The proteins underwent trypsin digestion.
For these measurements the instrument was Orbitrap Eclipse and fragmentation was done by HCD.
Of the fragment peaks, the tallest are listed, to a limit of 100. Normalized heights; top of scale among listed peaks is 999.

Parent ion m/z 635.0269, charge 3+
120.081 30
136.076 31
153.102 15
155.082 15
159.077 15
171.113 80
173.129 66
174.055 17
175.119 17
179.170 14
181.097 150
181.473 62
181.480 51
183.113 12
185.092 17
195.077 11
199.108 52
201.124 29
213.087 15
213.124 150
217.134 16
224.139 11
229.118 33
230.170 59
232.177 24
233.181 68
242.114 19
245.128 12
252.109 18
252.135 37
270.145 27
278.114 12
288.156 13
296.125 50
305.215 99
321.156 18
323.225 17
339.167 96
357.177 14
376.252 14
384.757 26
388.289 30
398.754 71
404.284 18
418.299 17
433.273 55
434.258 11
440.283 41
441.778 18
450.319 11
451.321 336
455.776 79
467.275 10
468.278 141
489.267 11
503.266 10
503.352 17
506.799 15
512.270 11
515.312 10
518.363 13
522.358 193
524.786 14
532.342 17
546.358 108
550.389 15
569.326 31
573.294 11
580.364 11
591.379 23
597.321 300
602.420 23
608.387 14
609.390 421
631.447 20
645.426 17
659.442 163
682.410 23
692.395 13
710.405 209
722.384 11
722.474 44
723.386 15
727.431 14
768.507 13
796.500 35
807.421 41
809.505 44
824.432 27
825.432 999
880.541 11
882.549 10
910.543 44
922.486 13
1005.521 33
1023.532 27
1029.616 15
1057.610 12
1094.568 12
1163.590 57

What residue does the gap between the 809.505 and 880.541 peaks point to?
The gap is 71.036, which matches alanine (A), residue mass 71.037.

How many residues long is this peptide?
It contains 12 residues.

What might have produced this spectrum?
1. [+304.2071]-YQ[+0.9840]LDPTASISAK[+304.2071] (prob. 0.99)

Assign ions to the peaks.
  136.076 Imm-Y
  159.077 int AS
  171.113 int PT-CO
  173.129 int SI-CO
  181.097 int PT-H2O
  183.113 int SI-H2O
  185.092 int DP-CO
  199.108 int PT
  201.124 int SI
  213.087 int DP
  229.118 int LD
  252.135 int PTA-H2O
  270.145 int PTA
  288.156 int SIS
  305.215 tag ion
  357.177 int PTAS
  440.283 a1
  451.321 y1
  468.278 b1
  522.358 y2
  569.326 a2
  591.379 y3-H2O
  597.321 b2
  609.390 y3
  682.410 a3
  692.395 b3-H2O
  710.405 b3
  722.474 y4
  807.421 b4-H2O
  809.505 y5
  825.432 b4
  880.541 y6
  922.486 b5
  1005.521 b6-H2O
  1023.532 b6
  1094.568 b7
  1163.590 b8-H2O